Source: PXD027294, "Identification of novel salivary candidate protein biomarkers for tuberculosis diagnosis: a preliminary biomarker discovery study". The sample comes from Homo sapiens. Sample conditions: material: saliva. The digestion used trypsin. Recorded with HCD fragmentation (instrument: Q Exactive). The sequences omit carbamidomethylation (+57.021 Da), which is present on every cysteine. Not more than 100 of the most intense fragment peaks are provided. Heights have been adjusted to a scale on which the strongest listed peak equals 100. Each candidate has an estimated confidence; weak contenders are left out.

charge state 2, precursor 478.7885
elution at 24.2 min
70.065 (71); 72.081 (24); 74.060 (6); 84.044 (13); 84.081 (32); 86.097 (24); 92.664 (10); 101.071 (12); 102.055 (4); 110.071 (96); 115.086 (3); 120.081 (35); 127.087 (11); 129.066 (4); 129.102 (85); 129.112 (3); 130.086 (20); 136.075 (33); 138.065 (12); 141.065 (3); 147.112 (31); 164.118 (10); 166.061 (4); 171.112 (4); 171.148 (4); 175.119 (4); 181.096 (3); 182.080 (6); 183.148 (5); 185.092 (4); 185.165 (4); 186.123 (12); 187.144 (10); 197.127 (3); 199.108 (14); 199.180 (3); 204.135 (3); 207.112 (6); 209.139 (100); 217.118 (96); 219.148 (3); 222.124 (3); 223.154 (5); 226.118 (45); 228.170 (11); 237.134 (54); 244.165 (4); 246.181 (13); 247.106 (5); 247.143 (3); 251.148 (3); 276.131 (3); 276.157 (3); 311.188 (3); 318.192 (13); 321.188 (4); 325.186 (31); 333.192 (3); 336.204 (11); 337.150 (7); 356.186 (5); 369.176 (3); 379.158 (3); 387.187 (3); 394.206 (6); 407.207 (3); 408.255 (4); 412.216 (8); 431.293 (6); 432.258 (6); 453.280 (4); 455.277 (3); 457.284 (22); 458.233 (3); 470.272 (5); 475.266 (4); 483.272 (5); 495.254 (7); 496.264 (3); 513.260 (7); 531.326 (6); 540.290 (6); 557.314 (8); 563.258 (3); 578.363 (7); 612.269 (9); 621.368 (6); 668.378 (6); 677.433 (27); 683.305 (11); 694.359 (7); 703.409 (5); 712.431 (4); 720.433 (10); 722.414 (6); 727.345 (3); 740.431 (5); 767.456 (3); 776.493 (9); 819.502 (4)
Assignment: HVVFGK[+43.0058]VK, 90%
Modifications: carbamylation on K6 | Formula: C45H73N13O10 | Precursor error: +2.2 ppm | Share of listed intensity explained: 46% | Protein match: Peptidyl-prolyl cis-trans isomerase A (PPIA, P62937) | Residues: 126-133 | Organism: Homo sapiens | Neutral mass: 955.562 Da
Assignments: 147.112 = y1+; 246.181 = y2+; 621.368 = y5+; 311.188 = y5++; 720.433 = y6+; 819.502 = y7+; 237.134 = b2+; 336.204 = b3+; 483.272 = b4+; 540.290 = b5+; 129.102 = y1-H2O+; 130.086 = y1-NH3+; 228.170 = y2-H2O+; 457.284 = y4-NH3+; 703.409 = y6-NH3+; 318.192 = b3-H2O+; 694.359 = b6-NH3+; 209.139 = a2+; 455.277 = a4+; 470.272 = precursor-NH3++; 475.266 = int VFGK[+43.0058]; 72.081 = immonium V; 84.081 = immonium K-NH3; 110.071 = immonium H; 120.081 = immonium F